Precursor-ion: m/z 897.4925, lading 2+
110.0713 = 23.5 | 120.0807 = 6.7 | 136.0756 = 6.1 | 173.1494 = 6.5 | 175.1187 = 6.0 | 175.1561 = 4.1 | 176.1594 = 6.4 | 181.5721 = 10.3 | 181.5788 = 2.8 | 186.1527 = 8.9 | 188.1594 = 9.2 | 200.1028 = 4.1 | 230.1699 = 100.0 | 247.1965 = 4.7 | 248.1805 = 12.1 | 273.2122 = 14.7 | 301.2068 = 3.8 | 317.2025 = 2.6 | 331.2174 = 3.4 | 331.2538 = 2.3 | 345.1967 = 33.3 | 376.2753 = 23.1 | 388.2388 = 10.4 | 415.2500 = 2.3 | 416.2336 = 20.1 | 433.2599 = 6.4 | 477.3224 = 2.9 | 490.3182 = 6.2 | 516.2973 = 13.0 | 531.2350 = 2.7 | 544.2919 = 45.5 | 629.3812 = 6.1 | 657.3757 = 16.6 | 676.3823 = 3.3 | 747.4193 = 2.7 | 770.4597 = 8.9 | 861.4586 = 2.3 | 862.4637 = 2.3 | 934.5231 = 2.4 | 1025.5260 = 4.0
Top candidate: (+229.16)-DAQILYNAGENK(+229.16)
Estimated probability: 99%
Modified residues: a TMT 6/10/11-plex tag on the N-terminus and a TMT 6/10/11-plex tag on K12
Chemical formula: C73[13C]8H130N18[15N]2O25
Monoisotopic mass: 1792.9725 Da
Mass error: -1.1 ppm
Intensity explained: 68%
Bonds covered: 10 of 11
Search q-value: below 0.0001
From protein: Annexin A3 (Anxa3, O35639)
Protein's organism: Mus musculus
Fragment ions:
  136.0756 imm. Y
  200.1028 int AQ
  230.1699 intact tag
  317.2025 a1
  345.1967 b1
  376.2753 y1
  388.2388 a2
  416.2336 b2
  490.3182 y2
  516.2973 a3
  544.2919 b3
  629.3812 a4
  657.3757 b4
  676.3823 y4
  747.4193 y5
  770.4597 b5
  861.4586 y6
  862.4637 y6 13C

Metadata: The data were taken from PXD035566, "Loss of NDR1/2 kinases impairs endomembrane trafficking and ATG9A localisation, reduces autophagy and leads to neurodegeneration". The material is from Mus musculus. Sample details: strain: C57BL/6J background; material: hippocampus; time: postnatal day 20; extract: total proteome (phospho-enrichment flow-through), high-pH reversed-phase fraction; tmt mix: 5 control and 5 Ndr1/2 double knockout hippocampi; fraction: high-pH fraction 4. Cleavage enzyme: trypsin. Fragmentation was carried out by HCD, with Orbitrap Eclipse as the instrument.